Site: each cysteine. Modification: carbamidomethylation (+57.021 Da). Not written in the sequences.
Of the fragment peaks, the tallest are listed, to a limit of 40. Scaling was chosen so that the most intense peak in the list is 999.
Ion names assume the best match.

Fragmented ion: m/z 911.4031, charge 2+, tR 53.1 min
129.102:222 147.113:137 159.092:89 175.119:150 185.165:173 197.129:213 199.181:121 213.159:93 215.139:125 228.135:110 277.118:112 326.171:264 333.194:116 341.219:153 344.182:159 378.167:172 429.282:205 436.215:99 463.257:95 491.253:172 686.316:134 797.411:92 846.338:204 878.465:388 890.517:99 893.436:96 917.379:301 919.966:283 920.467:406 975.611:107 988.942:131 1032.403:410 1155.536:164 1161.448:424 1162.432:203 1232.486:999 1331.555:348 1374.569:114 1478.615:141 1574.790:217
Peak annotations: 175.119: y1 +R; 436.215: y4 +SSS; 686.316: y6 +SY; 846.338: y7 +C; 917.379: y8 +A; 1032.403: y9 +D; 1161.448: y10 +E; 1232.486: y11 +A; 1331.555: y12 +V; 1478.615: y13 +F; 215.139: b2 +LT; 344.182: b3 +E; 491.253: b4 +F; 197.129: b2-H2O; 326.171: b3-H2O; 463.257: a4; 277.118: int(EF); 378.167: int(TEF)
Sequence: LTEFVAEDACSYSSSR, 0.99
Molecular formula: C76H116N20O30S
Bonds covered: 11 of 15
Source protein: Ubiquitin carboxyl-terminal hydrolase 47 (A0A7M7QBM2)
Precursor neutral mass: 1820.792 Da
Residues the ladder does not order: L1-T2, S11-Y12

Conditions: Organism of origin: Nasonia vitripennis. Cleavage enzyme: trypsin. Data were collected on Q Exactive HF.